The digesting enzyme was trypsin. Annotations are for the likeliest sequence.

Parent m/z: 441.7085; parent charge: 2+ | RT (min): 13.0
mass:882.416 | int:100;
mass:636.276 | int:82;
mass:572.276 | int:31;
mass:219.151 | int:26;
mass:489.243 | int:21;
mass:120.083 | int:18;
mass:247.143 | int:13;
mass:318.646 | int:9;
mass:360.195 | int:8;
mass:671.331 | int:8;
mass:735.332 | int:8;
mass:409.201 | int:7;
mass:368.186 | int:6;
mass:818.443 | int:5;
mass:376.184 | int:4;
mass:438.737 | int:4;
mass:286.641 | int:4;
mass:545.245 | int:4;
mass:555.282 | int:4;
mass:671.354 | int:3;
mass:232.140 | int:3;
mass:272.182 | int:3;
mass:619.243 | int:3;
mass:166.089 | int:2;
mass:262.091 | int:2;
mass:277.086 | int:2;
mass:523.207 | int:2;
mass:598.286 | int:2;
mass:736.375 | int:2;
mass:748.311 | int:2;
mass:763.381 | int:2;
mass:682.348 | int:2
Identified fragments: 232.140 (y2 +GR), 360.195 (y3 +Q), 489.243 (y4 +E), 636.276 (y5 +M(ox)), 318.646 (y5 2+), 735.332 (y6 +V), 368.186 (y6 2+), 247.143 (b2 +FV), 523.207 (b4 +M(ox)E), 572.276 (y5-CH4SO), 619.243 (y5-NH3), 286.641 (y5-CH4SO 2+), 671.354 (y6-CH4SO), 219.151 (a2), 882.416 (prec), 277.086 (int(M(ox)E)), 120.083 (immonium F)
Call: FVM(ox)EQGR, confident, 99%
Explained intensity: 87% | Cleavages seen: 5 of 6 | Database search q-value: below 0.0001